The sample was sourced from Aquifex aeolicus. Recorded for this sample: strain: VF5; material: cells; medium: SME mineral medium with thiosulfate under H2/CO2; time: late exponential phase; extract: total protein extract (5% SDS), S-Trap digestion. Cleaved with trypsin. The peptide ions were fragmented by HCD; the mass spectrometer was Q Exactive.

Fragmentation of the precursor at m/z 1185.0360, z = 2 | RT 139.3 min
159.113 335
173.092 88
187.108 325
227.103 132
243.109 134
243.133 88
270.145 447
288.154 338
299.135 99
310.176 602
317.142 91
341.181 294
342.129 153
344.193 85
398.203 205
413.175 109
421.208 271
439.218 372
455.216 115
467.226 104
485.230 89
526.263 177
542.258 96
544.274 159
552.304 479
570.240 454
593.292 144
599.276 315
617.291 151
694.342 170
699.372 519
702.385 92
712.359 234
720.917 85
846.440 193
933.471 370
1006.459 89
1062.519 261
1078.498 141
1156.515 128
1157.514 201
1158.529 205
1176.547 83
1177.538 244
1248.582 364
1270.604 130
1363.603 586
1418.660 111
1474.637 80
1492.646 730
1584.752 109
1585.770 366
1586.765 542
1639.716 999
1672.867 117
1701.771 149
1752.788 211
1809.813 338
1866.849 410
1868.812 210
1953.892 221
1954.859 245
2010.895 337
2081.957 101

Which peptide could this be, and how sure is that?
SVTAGSGGLFEDADESFFLEYK
Posterior probability: 90%
Next best: -

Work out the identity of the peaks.
159.113 -> a2, 173.092 -> TA internal, 187.108 -> b2, 243.133 -> LE internal, 270.145 -> b3-H2O, 288.154 -> b3, 310.176 -> y2, 341.181 -> b4-H2O, 398.203 -> b5-H2O, 421.208 -> y3-H2O, 439.218 -> y3, 485.230 -> b6-H2O, 542.258 -> b7-H2O, 552.304 -> y4, 599.276 -> b8-H2O, 617.291 -> b8, 699.372 -> y5, 712.359 -> b9-H2O, 846.440 -> y6, 933.471 -> y7, 1062.519 -> y8, 1176.547 -> parent-NH3²⁺, 1177.538 -> y9, 1248.582 -> y10, 1363.603 -> y11, 1474.637 -> y12-H2O, 1492.646 -> y12, 1639.716 -> y13, 1752.788 -> y14, 1809.813 -> y15, 1866.849 -> y16, 1953.892 -> y17, 2010.895 -> y18, 2081.957 -> y19

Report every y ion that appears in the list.
y2, y3, y4, y5, y6, y7, y8, y9, y10, y11, y12, y13, y14, y15, y16, y17, y18 and y19.

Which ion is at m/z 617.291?
The annotation at m/z 617.291 is b8, which stands for the first 8 residues (SVTAGSGG), charge 1+.

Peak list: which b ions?
b2, b3 and b8.